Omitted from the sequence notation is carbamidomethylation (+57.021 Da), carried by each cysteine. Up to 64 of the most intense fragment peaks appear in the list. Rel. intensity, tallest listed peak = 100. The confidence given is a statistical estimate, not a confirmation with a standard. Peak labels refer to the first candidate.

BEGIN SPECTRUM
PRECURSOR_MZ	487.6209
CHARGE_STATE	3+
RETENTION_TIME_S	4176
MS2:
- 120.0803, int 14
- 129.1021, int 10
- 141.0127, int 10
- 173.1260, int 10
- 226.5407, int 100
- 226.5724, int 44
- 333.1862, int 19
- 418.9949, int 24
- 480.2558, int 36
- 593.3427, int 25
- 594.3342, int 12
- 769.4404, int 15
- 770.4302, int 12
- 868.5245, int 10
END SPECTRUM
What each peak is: 480.26 -> y4; 593.34 -> y5; 333.19 -> y3; 769.44 -> b7; 120.08 -> imm F; 868.52 -> b8
Peptide matches: {"KVVLVDDVLFTGR": "probable"}
Intensity explained: 35%
Cleavages seen: 4 of 12
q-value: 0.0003
Protein match: Bifunctional protein PyrR (pyrR, A0A172T0V8)
Precursor neutral mass: 1459.841 Da

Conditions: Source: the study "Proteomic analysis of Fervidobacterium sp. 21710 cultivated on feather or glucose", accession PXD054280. The study asks which enzymes the thermophilic anaerobic bacterium Fervidobacterium sp. 21710 uses to degrade chicken feather keratin. Cells were grown with feather or glucose as sole carbon source, and both the cellular proteome and the exoproteome were analysed by label-free shotgun proteomics and compared between feather and glucose cultures. Recorded for this sample: organism: Fervidobacterium sp; strain: DSM 21710; genome: CP126500. Proteolytic enzyme: trypsin. Analysis was carried out on Orbitrap Exploris 480.